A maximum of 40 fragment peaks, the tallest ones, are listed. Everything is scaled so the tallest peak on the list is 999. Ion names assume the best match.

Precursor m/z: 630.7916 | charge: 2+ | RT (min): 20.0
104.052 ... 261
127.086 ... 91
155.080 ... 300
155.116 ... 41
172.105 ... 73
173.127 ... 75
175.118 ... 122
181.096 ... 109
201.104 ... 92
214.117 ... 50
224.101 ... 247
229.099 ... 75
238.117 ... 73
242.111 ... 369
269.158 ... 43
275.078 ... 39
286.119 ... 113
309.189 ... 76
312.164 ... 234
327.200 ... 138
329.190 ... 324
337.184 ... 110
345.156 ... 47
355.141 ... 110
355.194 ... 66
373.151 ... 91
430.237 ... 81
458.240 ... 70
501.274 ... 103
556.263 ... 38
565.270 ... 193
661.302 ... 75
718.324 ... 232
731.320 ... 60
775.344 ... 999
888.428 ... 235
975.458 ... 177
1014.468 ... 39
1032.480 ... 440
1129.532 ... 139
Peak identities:
y1	175.12
y3	329.19
y4	430.24
y5	501.27
y6	661.30
y7	718.32
y8	775.34
y9	888.43
y10	975.46
y11	1032.48
y12	1129.53
y12²⁺	565.27
b2	229.10
b3	286.12
b4	373.15
y3-NH3	312.16
y11-H2O	1014.47
y12-H2O²⁺	556.26
b4-H2O	355.14
a2	201.10
a4	345.16
internal PG-CO	127.09
internal PG	155.08
internal PGS-H2O	224.10
internal PGS	242.11
internal GGC[Carbamidomethyl]	275.08
internal PGSI	355.19
imm. M	104.05
Candidate peptides: {"MPGSIGGC[Carbamidomethyl]ATPGR": 0.99}
Mods: carbamidomethylation on C8
Calculated monoisotopic mass: 1259.5751 Da
Error: -5.1 ppm
Intensity explained: 85%
Bonds covered: 11 of 12
Residues the ladder does not order: P11-G12

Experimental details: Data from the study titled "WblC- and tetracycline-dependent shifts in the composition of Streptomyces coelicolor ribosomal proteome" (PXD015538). The sample was prepared from Streptomyces coelicolor A3(2). Experimental condition: strain: A3(2); material: 70S ribosome fraction; genotype: wild type; treatment: untreated. For digestion, trypsin was used. MS instrument: Q Exactive | fragmentation: HCD.